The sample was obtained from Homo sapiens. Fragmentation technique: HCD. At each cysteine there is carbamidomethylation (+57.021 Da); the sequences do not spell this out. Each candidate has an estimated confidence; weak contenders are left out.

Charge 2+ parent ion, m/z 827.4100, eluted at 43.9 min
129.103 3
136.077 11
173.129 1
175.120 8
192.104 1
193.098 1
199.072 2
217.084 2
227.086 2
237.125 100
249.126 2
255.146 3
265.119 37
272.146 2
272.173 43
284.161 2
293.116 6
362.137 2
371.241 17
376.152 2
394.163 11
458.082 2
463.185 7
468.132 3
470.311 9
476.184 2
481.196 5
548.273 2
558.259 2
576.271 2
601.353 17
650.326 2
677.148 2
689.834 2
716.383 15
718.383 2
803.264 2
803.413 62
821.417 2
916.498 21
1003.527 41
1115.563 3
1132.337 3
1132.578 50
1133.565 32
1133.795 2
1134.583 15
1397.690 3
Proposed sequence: QKTYESLSDMVVPR at M+1
Posterior probability: 0.85
Other possibilities: Q[Deamidated]KTYESLSDMVVPR - 0.05
Deamidation and a 13C precursor both add about 1 Da.
Modified residues: none; Molecular formula: C71H117N19O24S; Theoretical neutral mass: 1651.8240 Da; Explained intensity: 81%; From protein: V-type proton ATPase subunit C 2 (ATP6V1C2, Q8NEY4); Protein positions: 197-210; Species: Homo sapiens
Ion assignments for the first candidate: 237.125 = int(TY-28); 803.413 = y7; 1132.578 = y10; 272.173 = y2; 1003.527 = y9; 265.119 = int(TY); 916.498 = y8; 371.241 = y3; 601.353 = y5; 716.383 = y6; 136.077 = Y immonium; 394.163 = int(TYE); 470.311 = y4; 175.120 = y1; 293.116 = int(YE); 481.196 = int(TYES); 255.146 = y2-17; 217.084 = int(ES); 376.152 = int(TYE-18); 199.072 = int(ES-18)